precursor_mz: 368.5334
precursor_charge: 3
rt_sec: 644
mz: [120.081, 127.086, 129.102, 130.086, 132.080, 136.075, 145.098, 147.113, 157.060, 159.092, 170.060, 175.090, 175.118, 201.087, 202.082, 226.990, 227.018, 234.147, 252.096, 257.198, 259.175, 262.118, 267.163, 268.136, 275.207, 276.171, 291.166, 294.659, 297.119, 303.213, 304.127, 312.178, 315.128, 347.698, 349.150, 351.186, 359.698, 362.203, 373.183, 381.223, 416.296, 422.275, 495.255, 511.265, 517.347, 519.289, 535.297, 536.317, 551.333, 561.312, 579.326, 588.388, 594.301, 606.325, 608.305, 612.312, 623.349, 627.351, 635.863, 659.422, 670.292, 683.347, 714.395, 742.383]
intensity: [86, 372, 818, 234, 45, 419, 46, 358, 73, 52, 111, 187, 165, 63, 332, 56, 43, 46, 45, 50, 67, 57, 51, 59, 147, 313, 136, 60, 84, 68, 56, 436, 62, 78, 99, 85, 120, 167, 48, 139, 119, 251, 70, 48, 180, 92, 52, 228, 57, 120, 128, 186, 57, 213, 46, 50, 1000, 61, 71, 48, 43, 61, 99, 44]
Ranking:
1. QQLQLMQSK: 55%
Observed mass: 1102.578 Da
Annotation: 129.102 y1-H2O, 130.086 y1-NH3, 147.113 y1, 234.147 y2, 294.659 y5-H2O++, 362.203 y3, 606.325 y5, 714.395 a6, 742.383 b6

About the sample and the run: The sample analysed here came from Homo sapiens. Recorded for this sample: treatment: bait: KAT6A-P300 fusion. Protein digestion was performed with trypsin. The instrument was Orbitrap Exploris 480, and the fragmentation method was HCD.